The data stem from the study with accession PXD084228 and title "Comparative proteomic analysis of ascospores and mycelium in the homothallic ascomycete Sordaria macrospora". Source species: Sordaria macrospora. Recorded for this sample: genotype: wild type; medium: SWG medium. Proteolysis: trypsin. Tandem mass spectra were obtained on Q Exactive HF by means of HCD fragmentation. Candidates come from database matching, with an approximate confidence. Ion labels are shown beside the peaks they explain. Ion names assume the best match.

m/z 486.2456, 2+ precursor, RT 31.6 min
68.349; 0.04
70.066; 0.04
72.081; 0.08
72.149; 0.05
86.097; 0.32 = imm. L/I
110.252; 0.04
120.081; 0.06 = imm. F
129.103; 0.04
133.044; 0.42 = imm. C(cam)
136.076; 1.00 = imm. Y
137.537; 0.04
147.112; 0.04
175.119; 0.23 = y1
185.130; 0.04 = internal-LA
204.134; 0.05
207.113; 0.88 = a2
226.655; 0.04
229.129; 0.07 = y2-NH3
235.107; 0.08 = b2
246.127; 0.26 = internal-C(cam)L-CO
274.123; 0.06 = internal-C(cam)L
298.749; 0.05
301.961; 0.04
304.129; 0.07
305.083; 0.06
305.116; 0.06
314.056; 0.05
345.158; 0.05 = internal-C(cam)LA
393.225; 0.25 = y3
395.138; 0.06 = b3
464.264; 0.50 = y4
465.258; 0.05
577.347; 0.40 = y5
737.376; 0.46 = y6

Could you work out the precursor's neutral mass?
Applying (m/z − 1.00728) × 2 yields 970.477 Da.

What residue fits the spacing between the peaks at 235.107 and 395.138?
Gap of 160.031 observed, consistent with residue mass 160.031 for cysteine (C) with carbamidomethylation.

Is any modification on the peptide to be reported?
The answer is yes: carbamidomethylation on C3.

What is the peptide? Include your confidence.
AYC(cam)LAFAR
Confidence: 99%

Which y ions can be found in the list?
y1, y3, y4, y5 and y6.

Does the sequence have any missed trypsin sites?
None were missed.

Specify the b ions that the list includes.
b2 and b3.

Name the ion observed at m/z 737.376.
You are looking at y6 at m/z 737.376, which corresponds to the last 6 residues (CLAFAR), charge 1+.